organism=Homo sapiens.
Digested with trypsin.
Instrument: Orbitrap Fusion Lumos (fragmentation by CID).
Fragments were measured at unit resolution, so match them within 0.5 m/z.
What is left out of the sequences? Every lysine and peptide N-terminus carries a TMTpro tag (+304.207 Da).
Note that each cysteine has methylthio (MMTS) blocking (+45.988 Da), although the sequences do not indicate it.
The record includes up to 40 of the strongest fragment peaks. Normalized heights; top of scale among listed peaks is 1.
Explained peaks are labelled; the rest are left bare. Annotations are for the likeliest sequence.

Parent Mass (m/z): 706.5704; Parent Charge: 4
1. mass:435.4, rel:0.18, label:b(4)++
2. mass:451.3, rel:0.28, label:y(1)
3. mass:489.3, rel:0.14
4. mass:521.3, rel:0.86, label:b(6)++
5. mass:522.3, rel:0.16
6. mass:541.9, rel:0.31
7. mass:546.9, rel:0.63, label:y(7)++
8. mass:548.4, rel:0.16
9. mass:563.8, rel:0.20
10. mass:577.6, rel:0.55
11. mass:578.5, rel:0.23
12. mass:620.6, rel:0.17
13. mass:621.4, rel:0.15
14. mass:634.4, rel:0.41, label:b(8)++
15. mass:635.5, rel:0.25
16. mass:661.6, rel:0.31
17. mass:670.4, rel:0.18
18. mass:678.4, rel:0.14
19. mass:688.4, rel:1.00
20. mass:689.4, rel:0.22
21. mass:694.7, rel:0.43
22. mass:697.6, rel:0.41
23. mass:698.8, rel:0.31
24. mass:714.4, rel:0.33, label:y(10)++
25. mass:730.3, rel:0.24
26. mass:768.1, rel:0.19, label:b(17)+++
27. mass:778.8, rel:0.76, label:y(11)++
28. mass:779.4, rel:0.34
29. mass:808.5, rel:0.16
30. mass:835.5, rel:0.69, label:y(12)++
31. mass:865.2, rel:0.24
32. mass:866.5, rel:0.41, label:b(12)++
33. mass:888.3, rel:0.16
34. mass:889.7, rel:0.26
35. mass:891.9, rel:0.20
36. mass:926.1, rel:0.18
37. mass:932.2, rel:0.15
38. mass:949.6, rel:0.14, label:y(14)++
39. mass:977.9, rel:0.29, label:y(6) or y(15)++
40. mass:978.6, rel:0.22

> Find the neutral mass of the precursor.
2822.252 Da, obtained as 4 × (m/z − 1.00728).

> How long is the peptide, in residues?
Residues: 19.

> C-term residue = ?
Lysine, written K.

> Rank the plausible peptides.
ECCHGDLLECADDRADLAK
Probability: 0.99
Alternative assignments: nothing close

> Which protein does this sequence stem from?
Albumin (ALB, P02768), residues 268 to 286 (shared; other genes: 1).